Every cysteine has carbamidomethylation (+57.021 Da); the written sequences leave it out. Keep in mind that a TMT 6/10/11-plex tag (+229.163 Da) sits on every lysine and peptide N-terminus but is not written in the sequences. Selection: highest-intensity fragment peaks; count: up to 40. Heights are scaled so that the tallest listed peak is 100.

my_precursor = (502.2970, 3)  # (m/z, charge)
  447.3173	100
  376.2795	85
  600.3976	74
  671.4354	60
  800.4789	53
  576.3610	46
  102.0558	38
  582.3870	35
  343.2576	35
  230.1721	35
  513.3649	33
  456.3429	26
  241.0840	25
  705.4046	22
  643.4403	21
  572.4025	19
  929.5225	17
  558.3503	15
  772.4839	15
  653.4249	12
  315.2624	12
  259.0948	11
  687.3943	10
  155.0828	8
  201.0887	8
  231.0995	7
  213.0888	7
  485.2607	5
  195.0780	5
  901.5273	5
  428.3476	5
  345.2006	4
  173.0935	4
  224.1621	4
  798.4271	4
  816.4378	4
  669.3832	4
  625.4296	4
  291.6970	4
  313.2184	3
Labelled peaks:
  102.0558 Imm-E
  173.0935 int. AE-CO
  201.0887 int. AE
  224.1621 y2++
  230.1721 intact tag
  231.0995 int. EE-CO
  241.0840 int. EE-H2O
  259.0948 int. EE
  315.2624 a1
  343.2576 b1
  376.2795 y1
  428.3476 a2
  447.3173 y2
  456.3429 b2
  513.3649 b3
  558.3503 y3-H2O
  572.4025 a4
  576.3610 y3
  582.3870 b4-H2O
  600.3976 b4
  643.4403 a5
  653.4249 b5-H2O
  671.4354 b5
  687.3943 y4-H2O
  705.4046 y4
  772.4839 a6
  800.4789 b6
  816.4378 y5-H2O
  901.5273 a7
  929.5225 b7
Top candidate: LIGSAEEEAK, probability 99%
Formula: C60[13C]8H115N13[15N]2O22 | Mass error: +9.4 ppm | Explained intensity: 95% | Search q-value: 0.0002 | Source protein: Ribonuclease Y (rny, Q24W62) | Protein's organism: Desulfitobacterium hafniense | Observed mass: 1503.869 Da

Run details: Origin (species): Desulfitobacterium hafniense DCB-2. Proteins were proteolysed with trypsin. Acquisition details: instrument Orbitrap Fusion Lumos, fragmentation HCD.